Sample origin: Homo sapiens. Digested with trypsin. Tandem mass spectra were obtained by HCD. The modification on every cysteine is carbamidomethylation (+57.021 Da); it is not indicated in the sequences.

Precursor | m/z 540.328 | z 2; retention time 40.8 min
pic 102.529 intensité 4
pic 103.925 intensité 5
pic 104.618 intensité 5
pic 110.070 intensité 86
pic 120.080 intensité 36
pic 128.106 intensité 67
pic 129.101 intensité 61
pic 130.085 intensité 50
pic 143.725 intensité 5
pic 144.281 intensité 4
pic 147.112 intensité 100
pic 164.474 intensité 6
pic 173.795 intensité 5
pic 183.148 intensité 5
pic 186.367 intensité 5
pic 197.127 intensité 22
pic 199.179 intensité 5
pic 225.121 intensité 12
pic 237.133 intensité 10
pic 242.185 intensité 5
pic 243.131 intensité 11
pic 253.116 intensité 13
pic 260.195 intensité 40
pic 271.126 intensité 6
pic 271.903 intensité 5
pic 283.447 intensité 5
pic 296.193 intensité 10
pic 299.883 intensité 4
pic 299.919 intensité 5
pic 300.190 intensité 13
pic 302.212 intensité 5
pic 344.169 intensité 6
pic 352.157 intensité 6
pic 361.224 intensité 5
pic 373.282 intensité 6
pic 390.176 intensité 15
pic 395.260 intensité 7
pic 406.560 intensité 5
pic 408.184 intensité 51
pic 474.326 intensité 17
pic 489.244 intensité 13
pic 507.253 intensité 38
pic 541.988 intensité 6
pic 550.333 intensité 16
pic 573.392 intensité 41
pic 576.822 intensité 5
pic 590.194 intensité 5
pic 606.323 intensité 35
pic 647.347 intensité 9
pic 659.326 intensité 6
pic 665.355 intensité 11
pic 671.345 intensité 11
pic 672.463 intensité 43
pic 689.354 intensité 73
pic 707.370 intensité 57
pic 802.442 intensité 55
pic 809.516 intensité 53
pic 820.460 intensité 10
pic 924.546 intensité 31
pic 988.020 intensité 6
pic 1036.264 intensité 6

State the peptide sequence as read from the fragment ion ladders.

The precursor is at m/z 540.328, its charge is 2+, and its neutral mass is 1078.641 Da.

Reading the y ions from the C-terminus, with water plus a proton (19.018) as the start:
y1 147.112: +128.094 = K
y2 260.195: +113.083 = L/I
y3 373.282: +113.087 = L/I
y4 474.326: +101.044 = T
y5 573.392: +99.066 = V
y6 672.463: +99.071 = V
y7 809.516: +137.053 = H
y8 924.546: +115.030 = D
Delta (MH+ - last y): 155.10 = L/I with the terminal +42.01

b series, reading in from the N-terminus, initial value a proton (1.007):
b? 271.126: +270.119 = an unread stretch
b? 408.184: +137.058 = H
b? 507.253: +99.069 = V
b? 606.323: +99.070 = V
b? 707.370: +101.047 = T
b? 820.460: +113.090 = L/I
The gap from the last b ion to the whole peptide (MH+, less water) is 241.18, which corresponds to a gap (could be K + L/I, in either order)

Matched to [Acetyl]-LDHVVTIIK, 1078.639 Da calc. The masses do not tell L from I, so that choice is not read from the ladders.

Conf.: 0.99
Fragment matches:
y1: 147.11
y2: 260.20
y3: 373.28
y4: 474.33
y5: 573.39
y6: 672.46
y7: 809.52
y8: 924.55
b2: 271.13
b3: 408.18
b4: 507.25
b5: 606.32
b6: 707.37
b7: 820.46
y1-H2O: 129.10
y1-NH3: 130.09
y2-H2O: 242.19
b2-H2O: 253.12
b3-H2O: 390.18
b4-H2O: 489.24
b6-H2O: 689.35
b7-H2O: 802.44
a1: 128.11
a2: 243.13
int(HV): 237.13
int(VVT): 300.19
int(DHV): 352.16
imm H: 110.07